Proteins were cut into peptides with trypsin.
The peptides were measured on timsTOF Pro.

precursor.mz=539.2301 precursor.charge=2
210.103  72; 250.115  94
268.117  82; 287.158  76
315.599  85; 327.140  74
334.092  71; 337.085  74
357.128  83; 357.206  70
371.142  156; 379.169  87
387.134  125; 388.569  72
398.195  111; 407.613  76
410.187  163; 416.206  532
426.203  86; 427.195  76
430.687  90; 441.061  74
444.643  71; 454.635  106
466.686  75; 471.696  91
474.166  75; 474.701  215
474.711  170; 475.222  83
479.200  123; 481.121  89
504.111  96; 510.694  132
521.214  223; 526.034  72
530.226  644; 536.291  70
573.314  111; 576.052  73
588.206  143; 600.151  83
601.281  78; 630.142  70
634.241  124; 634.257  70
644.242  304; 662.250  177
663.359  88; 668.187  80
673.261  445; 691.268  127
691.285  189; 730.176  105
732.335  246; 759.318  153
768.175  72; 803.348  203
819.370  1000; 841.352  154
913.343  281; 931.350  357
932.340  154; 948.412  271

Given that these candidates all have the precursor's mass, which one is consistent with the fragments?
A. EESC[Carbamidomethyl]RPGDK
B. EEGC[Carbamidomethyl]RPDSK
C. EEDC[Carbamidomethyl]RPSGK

The answer is A, EESC[Carbamidomethyl]RPGDK.

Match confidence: 99%
Annotated peaks: y7 at 819.370, p-H2O++ at 530.226, y4 at 416.206, b8 at 931.350, b5-H2O at 644.242, b8-H2O at 913.343, y8 at 948.412, y6 at 732.335, b5 at 662.250, y8++ at 474.711, y7++ at 410.187, b6 at 759.318, y4-H2O at 398.195, internal RPGD at 426.203, a5 at 634.257